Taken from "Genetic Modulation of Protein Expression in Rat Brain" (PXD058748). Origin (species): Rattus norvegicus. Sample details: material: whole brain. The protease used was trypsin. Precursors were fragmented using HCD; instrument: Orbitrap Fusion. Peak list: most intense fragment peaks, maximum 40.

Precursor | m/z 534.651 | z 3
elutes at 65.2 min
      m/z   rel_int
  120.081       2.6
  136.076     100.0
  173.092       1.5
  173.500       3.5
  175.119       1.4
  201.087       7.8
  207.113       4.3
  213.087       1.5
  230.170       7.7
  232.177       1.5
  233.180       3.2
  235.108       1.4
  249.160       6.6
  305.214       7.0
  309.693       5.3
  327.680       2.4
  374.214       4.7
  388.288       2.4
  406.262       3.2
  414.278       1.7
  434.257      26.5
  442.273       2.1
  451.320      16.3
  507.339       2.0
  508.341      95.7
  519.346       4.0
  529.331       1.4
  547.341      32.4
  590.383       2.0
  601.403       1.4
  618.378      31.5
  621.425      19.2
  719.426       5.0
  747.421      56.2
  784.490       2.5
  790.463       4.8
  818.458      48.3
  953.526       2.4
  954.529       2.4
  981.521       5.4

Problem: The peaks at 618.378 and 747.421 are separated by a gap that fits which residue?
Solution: They sit 129.043 apart, and that matches glutamate (E) (residue mass 129.043).

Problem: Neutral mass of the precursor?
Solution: 1600.931 Da, the result of (m/z minus 1.00728) times 3.

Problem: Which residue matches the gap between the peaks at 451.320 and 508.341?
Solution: Taking the difference yields 57.021, in agreement with glycine (G), residue mass 57.021.

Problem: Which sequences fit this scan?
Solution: (+304.21)-EIAEAYLGK(+304.21)
Reliability: very strong
Also possible: none found

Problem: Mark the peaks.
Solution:
136.076 → immonium Y
173.092 → int AE-CO
201.087 → int AE
207.113 → int AY-CO
235.108 → int AY
305.214 → cleaved tag
406.262 → a(1)
434.257 → b(1)
451.320 → y(1)
508.341 → y(2)
519.346 → a(2)
529.331 → b(2)-H2O
547.341 → b(2)
590.383 → a(3)
618.378 → b(3)
621.425 → y(3)
719.426 → a(4)
747.421 → b(4)
784.490 → y(4)
790.463 → a(5)
818.458 → b(5)
953.526 → a(6)
954.529 → a(6) isotope
981.521 → b(6)

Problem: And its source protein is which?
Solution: Heat shock cognate 71 kDa protein (Hspa8, P63018), residues 129 to 137 (not unique: other genes encoding it, 5).

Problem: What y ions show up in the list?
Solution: y1, y2, y3 and y4.

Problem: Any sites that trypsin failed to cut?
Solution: Zero missed sites.